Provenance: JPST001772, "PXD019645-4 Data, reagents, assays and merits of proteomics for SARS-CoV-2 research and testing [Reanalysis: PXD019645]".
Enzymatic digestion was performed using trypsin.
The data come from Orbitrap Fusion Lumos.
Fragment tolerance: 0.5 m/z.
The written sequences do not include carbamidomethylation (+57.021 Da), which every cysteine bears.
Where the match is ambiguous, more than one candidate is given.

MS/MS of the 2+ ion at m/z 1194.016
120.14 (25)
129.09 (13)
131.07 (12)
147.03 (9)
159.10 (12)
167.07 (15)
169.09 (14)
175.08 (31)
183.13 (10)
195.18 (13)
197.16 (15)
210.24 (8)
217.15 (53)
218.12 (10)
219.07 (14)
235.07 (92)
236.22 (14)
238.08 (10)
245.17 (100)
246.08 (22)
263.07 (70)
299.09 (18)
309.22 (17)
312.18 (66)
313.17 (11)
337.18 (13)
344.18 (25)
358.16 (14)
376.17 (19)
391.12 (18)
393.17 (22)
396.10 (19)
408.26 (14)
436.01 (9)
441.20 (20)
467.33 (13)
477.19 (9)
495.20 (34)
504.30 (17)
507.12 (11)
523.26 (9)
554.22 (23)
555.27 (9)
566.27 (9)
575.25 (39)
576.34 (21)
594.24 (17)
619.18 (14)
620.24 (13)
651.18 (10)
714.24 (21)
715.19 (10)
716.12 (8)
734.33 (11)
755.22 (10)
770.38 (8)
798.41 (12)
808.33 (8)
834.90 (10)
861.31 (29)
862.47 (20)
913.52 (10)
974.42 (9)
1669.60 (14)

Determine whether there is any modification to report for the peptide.
Nope.

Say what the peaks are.
y1	175.08
y2	312.18
y3	441.20
y4	554.22
y5	714.24
y7	974.42
y13^2	834.90
b2	263.07
b3	376.17
b5	620.24
b2-H2O	245.17
b3-H2O	358.16
a2	235.07
b7-H2O or y6	861.31
F immonium	120.14
y4 iso1	555.27
y5 iso1	715.19

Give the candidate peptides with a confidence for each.
* DFLPFVCDDCSGIFCLEHR - 0.99

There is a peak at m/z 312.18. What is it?
m/z 312.18 = y2; the last 2 residues (HR), charge 1+.

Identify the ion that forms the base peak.
m/z 245.17 represents b2-H2O, namely the first 2 residues (DF), charge 1+ after loss of water.

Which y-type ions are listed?
y1, y2, y3, y4, y5, y7 and y13.

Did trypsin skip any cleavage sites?
No.